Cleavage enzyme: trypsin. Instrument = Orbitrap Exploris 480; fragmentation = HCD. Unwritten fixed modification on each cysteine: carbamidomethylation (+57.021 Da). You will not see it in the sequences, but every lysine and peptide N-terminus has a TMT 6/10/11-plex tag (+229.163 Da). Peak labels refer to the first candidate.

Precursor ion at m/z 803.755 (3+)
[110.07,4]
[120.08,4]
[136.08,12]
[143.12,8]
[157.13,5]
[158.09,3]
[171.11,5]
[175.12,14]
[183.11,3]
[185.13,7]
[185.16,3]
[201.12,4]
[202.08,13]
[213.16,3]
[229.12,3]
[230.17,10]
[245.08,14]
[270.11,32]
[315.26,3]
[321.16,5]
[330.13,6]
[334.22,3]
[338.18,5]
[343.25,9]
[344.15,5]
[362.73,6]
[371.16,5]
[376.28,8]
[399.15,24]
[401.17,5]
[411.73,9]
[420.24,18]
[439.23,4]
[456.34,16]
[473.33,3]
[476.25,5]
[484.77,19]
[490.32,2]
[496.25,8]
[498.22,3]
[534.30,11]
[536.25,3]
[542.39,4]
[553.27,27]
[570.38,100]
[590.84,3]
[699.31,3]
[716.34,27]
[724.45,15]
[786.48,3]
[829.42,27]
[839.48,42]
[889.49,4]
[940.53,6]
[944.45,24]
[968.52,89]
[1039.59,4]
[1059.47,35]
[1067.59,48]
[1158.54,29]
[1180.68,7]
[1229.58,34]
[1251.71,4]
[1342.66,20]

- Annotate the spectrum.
  175.12 (y1); 338.18 (y2); 439.23 (y3); 496.25 (y4); 553.27 (y5); 716.34 (y6); 829.42 (y7); 944.45 (y8); 1059.47 (y9); 1158.54 (y10); 1229.58 (y11); 1342.66 (y12); 343.25 (b1); 456.34 (b2); 570.38 (b3); 724.45 (b5); 839.48 (b6); 968.52 (b7); 1067.59 (b8); 1180.68 (b9); 1251.71 (b10); 158.09 (y1-NH3); 321.16 (y2-NH3); 536.25 (y5-NH3); 699.31 (y6-NH3); 315.26 (a1); 542.39 (a3); 940.53 (a7); 1039.59 (a8); 143.12 (internal AV-CO); 157.13 (internal IA-CO); 171.11 (internal AV); 185.13 (internal IA); 185.16 (internal VI-CO); 201.12 (internal EV-CO); 213.16 (internal VI); 229.12 (internal EV); 245.08 (internal DE); 270.11 (internal PGD); 330.13 (internal VDD); 344.15 (internal DEV); 399.15 (internal PGDE); 401.17 (internal GDEV); 498.22 (internal PGDEV); 136.08 (immonium Y); 230.17 (cleaved tag)

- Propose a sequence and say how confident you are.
  1. LLNPGDEVIAVDDLYGGTYR - 99%

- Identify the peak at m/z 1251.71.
  That's b10 at m/z 1251.71, in other words the first 10 residues (LLNPGDEVIA), charge 1+.

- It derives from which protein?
  Cystathionine gamma-synthase (EG352_09805, A0AAD0YTK4, Chryseobacterium indologenes), residues 84 to 103 (shared; other genes: 2).

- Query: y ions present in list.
  y1, y2, y3, y4, y5, y6, y7, y8, y9, y10, y11 and y12.